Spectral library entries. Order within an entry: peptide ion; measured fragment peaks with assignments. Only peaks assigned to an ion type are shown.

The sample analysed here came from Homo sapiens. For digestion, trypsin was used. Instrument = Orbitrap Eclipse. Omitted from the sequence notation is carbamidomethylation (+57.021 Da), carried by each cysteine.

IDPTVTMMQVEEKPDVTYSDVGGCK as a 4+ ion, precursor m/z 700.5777
181.10	8 <internal PT-H2O>
199.11	8 <internal PT>
201.12	22 <a2+>
229.12	43 <b2+>
260.11	11 <internal MQ>
298.18	7 <a3+>
361.66	8 <y7++>
364.17	10 <y3+>
399.23	9 <internal PTVT>
409.21	7 <b4-H2O+>
413.21	7 <internal DPTV>
421.19	73 <y4+>
443.19	20 <y8++>
492.20	8 <internal TMMQ>
493.72	7 <y9++>
508.28	18 <b5-H2O+>
520.26	45 <y5+>
526.29	22 <b5+>
530.27	14 <internal PTVTM>
609.33	9 <b6-H2O+>
627.34	14 <b6+>
635.29	47 <y6+>
661.31	10 <internal PTVTMM>
713.34	9 <y13++>
722.32	100 <y7+>
740.37	13 <b7-H2O+>
758.38	29 <b7+>
777.86	13 <y14++>
833.38	17 <y15-H2O++>
842.39	48 <y15++>
857.74	38 <y23+++>
885.38	56 <y8+>
889.43	11 <b8+>
891.92	58 <y16++>
947.44	17 <y17-NH3++>
948.96	10 <b17-H2O++>
955.95	22 <y17++>
957.97	7 <b17++>
986.43	19 <y9+>
1017.48	17 <b9+>
1021.47	13 <y18++>
1137.52	9 <y20++>
1297.58	30 <y12+>
Match confidence: almost certain